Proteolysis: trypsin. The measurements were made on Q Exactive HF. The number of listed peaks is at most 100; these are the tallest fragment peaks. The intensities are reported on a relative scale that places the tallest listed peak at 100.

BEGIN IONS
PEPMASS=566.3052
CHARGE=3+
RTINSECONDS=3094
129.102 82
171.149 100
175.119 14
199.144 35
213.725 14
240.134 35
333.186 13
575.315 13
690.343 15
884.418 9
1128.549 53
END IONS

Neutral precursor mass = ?
Applying (m/z − 1.00728) × 3 yields 1695.894 Da.

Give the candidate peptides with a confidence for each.
1) VVIEKPFGHDLESAR - 0.99

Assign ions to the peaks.
171.149 -> a2, 175.119 -> y1, 199.144 -> b2, 333.186 -> y3, 575.315 -> y5, 690.343 -> y6, 884.418 -> y8, 1128.549 -> y10

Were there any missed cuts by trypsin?
It has none.

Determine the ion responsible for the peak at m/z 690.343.
That's y6 at m/z 690.343, in other words the last 6 residues (DLESAR), charge 1+.

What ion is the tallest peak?
The signal at m/z 171.149 is annotated a2: the first 2 residues (VV), charge 1+, minus CO.

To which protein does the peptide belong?
Glucose-6-phosphate dehydrogenase (zwf, A0ACD4BAP3, Microbacterium maritypicum), residues 173 to 187.